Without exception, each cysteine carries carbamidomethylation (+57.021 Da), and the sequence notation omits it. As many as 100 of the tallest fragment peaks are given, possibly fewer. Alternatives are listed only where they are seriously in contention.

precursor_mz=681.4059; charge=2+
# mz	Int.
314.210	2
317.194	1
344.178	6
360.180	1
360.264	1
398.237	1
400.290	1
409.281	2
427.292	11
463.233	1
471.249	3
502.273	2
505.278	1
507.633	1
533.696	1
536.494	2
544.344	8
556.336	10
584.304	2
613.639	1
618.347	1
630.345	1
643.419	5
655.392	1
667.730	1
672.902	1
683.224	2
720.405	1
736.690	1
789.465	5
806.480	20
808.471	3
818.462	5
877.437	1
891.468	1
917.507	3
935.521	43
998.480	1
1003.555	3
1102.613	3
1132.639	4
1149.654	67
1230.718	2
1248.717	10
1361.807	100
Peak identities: y5 at 544.344 | y6 +V at 643.419 | y7 +Y at 806.480 | y8 +E at 935.521 | y9 +K[+86.0368] at 1149.654 | y10 +V at 1248.717 | b3 +LVK[+86.0368] at 427.292 | b4 +E at 556.336 | b6 +YV at 818.462 | b8 +GQ at 1003.555 | b8 2+ at 502.273 | b9 +V at 1102.613 | y7-NH3 at 789.465 | y8-H2O at 917.507 | y9-NH3 at 1132.639 | y10-H2O at 1230.718 | b3-H2O at 409.281 | precursor-NH3 2+ at 672.902 | precursor at 1361.807 | VK[+86.0368] internal at 314.210
First choice: LVK[+86.0368]EYVGQVLK
Reliability: 90%
Not ruled out: none in contention
Modifications: hydroxyisobutyrylation on K3; Formula: C64H108N14O18; Calculated monoisotopic mass: 1360.7966 Da; Precursor error: +0.5 ppm; Share of listed intensity explained: 88%; Bond coverage: 8 of 10; Observed mass: 1360.797 Da

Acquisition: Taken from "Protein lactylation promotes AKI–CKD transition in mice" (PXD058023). Taxonomy: Mus musculus. Experimental condition: material: kidney. Digestion enzyme: trypsin. The instrument used was timsTOF Pro. Fragment peaks have been charge-reduced to 1+ wherever their charge could be determined.